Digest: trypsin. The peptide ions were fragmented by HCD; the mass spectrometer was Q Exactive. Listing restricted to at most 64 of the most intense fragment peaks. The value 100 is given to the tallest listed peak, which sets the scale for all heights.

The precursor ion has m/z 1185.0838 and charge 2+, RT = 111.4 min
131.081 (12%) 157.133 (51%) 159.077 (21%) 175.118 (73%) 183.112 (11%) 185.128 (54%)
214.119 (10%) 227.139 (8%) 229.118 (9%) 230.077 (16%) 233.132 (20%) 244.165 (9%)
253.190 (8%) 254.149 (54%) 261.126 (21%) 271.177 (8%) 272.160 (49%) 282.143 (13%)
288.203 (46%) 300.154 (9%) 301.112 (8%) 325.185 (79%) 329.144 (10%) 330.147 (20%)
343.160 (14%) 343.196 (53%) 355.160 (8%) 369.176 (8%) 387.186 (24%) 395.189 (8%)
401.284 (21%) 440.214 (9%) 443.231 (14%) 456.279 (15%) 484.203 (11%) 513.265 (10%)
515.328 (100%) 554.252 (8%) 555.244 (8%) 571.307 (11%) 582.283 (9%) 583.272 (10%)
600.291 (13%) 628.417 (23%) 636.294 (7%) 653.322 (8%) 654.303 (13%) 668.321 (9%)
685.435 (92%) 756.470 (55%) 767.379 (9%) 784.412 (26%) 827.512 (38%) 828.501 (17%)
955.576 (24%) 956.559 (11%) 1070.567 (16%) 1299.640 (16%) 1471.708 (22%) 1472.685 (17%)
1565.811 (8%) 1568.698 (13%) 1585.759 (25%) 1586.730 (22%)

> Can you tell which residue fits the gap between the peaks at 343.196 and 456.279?
Difference 113.083, in line with leucine or isoleucine (L/I) (residue mass 113.084).

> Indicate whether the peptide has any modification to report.
No, none to report.

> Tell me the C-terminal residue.
Arginine, written R.

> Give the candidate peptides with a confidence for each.
AISALDNVNGDNDDQAAGINILR
Chance of being right: 0.99

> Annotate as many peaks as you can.
175.118 → y1
288.203 → y2
401.284 → y3
515.328 → y4
628.417 → y5
685.435 → y6
756.470 → y7
827.512 → y8
955.576 → y9
1471.708 → y14
1585.759 → y15
185.128 → b2
272.160 → b3
343.196 → b4
456.279 → b5
571.307 → b6
784.412 → b8
271.177 → y2-17
254.149 → b3-18
325.185 → b4-18
668.321 → b7-17
157.133 → a2
244.165 → a3
131.081 → internal-SA-28
159.077 → internal-SA
214.119 → internal-NV
229.118 → internal-LD
230.077 → internal-DN
300.154 → internal-ALD
329.144 → internal-DNV
343.160 → internal-LDN
387.186 → internal-SALD

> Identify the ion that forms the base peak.
What appears at m/z 515.328 is y4, namely the last 4 residues (NILR), charge 1+.